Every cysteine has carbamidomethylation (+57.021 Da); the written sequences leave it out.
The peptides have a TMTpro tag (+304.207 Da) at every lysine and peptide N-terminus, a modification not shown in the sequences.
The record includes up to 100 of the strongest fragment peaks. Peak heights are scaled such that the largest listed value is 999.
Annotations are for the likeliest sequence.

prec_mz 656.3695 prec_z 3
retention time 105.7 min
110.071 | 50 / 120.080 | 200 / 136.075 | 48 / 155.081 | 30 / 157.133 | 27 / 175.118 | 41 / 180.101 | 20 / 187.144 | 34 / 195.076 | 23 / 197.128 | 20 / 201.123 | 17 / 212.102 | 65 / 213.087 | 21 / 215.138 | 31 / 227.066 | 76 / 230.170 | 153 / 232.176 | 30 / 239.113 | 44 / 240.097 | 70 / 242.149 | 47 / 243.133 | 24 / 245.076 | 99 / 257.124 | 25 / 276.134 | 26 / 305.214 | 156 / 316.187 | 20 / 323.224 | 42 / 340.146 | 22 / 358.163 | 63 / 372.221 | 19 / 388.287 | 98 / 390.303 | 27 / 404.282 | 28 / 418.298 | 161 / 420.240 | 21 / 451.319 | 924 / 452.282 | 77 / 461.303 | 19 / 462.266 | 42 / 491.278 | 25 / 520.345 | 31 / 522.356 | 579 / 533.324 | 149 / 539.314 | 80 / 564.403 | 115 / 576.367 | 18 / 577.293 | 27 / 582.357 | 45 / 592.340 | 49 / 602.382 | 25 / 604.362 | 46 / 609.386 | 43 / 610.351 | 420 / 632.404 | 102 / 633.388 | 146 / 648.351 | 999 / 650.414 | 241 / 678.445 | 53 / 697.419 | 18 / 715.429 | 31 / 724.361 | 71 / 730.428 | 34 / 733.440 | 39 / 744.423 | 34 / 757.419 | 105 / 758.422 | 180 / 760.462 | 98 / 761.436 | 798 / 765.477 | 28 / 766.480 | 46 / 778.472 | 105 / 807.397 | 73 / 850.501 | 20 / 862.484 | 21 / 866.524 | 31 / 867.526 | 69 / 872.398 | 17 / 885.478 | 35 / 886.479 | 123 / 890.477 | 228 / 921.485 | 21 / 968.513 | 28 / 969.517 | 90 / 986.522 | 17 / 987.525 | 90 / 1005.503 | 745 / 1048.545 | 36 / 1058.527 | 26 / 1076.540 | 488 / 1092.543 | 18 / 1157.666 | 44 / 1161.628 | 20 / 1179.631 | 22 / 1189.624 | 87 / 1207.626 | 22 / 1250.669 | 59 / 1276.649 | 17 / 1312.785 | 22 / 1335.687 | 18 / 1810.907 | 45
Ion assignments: 451.319 y1+ +K, 522.356 y2+ +A, 650.414 y3+ +Q, 778.472 y4+ +Q, 539.314 y7++ +DAL, 418.298 b1+ +L, 533.324 b2+ +N(deam), 648.351 b3+ +D, 761.436 b4+ +L, 890.477 b5+ +E, 1005.503 b6+ +D, 1076.540 b7+ +A, 1189.624 b8+ +L, 632.404 y3-H2O+, 633.388 y3-NH3+, 760.462 y4-H2O+, 1058.527 b7-H2O+, 390.303 a1+, 733.440 a4+, 862.484 a5+, 1048.545 a7+, 1161.628 a8+, 215.138 internal-LE-CO, 227.066 internal-ED-H2O, 242.149 internal-LQ, 243.133 internal-LE, 245.076 internal-ED, 257.124 internal-QQ, 358.163 internal-DLE, 305.214 whole tag
Proposed peptides:
- LN(deam)DLEDALQQAK - near certain, 99%
Modifications: deamidation on N2
Elemental formula: C73[13C]14H145N17[15N]4O29
Calculated monoisotopic mass: 1966.0868 Da
Bond coverage: 11 of 11
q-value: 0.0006
Organism: Homo sapiens
Precursor neutral mass: 1966.087 Da

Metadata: Sample: Mus musculus. Sample conditions: material: chondrocytes; extract: total protein (unenriched); fraction: 11. Cleaved with trypsin. Source instrument: Orbitrap Fusion Lumos.